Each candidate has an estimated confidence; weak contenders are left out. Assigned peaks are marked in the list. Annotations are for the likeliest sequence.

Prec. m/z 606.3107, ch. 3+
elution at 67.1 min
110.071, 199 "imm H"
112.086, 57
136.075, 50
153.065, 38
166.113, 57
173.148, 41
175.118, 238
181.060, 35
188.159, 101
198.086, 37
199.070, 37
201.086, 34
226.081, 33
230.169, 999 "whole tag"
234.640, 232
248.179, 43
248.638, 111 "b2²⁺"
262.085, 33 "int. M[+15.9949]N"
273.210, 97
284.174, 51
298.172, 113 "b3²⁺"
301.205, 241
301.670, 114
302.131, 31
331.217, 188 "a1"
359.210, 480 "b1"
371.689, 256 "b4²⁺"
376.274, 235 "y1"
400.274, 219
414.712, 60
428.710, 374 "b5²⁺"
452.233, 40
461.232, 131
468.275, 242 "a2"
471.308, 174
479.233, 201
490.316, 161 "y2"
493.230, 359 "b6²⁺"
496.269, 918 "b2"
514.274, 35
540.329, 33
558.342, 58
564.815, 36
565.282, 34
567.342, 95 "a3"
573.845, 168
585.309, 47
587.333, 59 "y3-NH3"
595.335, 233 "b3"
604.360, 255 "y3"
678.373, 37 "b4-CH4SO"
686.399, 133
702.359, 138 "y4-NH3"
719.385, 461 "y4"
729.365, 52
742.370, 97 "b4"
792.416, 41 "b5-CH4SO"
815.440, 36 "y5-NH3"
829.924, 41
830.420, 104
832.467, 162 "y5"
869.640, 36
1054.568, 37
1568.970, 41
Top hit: [+229.1629]-EHVM[+15.9949]NEIDNNK[+229.1629] (prob. 99%)
Modified residues: a TMT 6/10/11-plex tag on the N-terminus, oxidation on M4 and a TMT 6/10/11-plex tag on K11
Matched intensity: 66%
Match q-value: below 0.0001
Species: Rattus norvegicus
Order not fixed by the main ion series: none

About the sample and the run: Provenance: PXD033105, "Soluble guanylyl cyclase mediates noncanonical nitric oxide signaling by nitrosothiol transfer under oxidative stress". The study covers Mus musculus and Rattus norvegicus. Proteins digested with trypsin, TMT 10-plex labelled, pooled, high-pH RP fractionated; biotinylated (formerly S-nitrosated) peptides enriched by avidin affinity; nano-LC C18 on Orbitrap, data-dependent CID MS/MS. Protease for the digest: trypsin. For these measurements the instrument was Q Exactive HF.